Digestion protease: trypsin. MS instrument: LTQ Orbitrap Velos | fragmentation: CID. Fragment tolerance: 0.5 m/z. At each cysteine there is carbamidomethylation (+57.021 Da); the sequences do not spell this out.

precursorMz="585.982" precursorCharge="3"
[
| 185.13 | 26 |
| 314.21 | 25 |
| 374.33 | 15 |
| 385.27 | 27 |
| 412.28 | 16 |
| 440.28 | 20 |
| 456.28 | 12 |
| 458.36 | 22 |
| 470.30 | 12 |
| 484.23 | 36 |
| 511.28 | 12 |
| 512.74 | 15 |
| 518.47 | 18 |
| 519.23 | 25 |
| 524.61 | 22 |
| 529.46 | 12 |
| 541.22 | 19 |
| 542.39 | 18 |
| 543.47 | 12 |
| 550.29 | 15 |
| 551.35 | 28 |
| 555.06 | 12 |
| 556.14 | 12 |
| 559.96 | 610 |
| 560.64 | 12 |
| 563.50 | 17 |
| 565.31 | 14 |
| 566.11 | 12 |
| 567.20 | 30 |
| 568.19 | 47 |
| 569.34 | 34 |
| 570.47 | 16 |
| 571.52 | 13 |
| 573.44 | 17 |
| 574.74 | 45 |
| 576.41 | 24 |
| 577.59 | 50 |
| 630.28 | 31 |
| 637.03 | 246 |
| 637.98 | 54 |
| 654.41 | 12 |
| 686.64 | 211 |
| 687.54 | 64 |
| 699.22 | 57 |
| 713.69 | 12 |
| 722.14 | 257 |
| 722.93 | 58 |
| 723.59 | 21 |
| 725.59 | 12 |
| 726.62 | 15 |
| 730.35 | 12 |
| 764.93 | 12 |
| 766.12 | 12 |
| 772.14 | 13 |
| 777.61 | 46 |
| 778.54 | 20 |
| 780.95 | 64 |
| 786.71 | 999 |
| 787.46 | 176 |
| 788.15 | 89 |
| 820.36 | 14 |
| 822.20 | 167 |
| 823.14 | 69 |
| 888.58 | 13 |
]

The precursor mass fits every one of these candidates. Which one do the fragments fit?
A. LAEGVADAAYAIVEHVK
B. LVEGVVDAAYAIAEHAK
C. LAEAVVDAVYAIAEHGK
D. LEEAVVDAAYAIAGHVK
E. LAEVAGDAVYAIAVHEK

Final answer: C, LAEAVVDAVYAIAEHGK.

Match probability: 99%
Assigned peaks: y15^2+ at 786.71, y14^2+ at 722.14, y12^2+ at 637.03, y13^2+ at 686.64, y16^2+ at 822.20, b5 at 484.23, b2 at 185.13, b3 at 314.21